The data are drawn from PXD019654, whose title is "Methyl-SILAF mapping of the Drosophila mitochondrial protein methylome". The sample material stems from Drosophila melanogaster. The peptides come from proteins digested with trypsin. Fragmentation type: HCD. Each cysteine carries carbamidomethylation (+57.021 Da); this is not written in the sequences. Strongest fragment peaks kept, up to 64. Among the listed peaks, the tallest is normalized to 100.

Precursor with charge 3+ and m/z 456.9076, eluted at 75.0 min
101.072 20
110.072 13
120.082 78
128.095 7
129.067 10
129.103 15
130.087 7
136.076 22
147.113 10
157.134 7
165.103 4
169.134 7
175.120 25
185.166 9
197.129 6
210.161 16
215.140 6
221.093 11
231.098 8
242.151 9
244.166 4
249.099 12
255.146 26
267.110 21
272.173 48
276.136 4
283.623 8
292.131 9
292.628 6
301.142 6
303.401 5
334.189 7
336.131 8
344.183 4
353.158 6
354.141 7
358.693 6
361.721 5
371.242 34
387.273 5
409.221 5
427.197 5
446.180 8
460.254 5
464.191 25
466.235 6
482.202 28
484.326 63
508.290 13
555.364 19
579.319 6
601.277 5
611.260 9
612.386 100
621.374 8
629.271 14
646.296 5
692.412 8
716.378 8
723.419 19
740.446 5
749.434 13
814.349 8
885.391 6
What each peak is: y1 = 175.120, y2 = 272.173, y3 = 371.242, y4 = 484.326, y5 = 555.364, y6 = 612.386, y7 = 740.446, y9^2 = 508.290, b2 = 267.110, b3 = 354.141, b4 = 482.202, b5 = 629.271, b7 = 814.349, b8 = 885.391, y2-17 = 255.146, y7-17 = 723.419, b2-18 = 249.099, b3-18 = 336.131, b4-18 = 464.191, b5-18 = 611.260, a5 = 601.277, int. GA = 129.067, int. VP-28 = 169.134, int. VP = 197.129, int. GAL = 242.151, int. QF = 276.136, int. HSQ = 353.158, immonium Q = 101.072, immonium H = 110.072, immonium F = 120.082
Potential peptides:
1. EHSQFQGALVPR | 99%
Modified residues: none
Matched intensity: 71%
Cleavages seen: 10 of 11
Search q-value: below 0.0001
Species: Drosophila melanogaster
Residues whose order the peaks leave open: E1-H2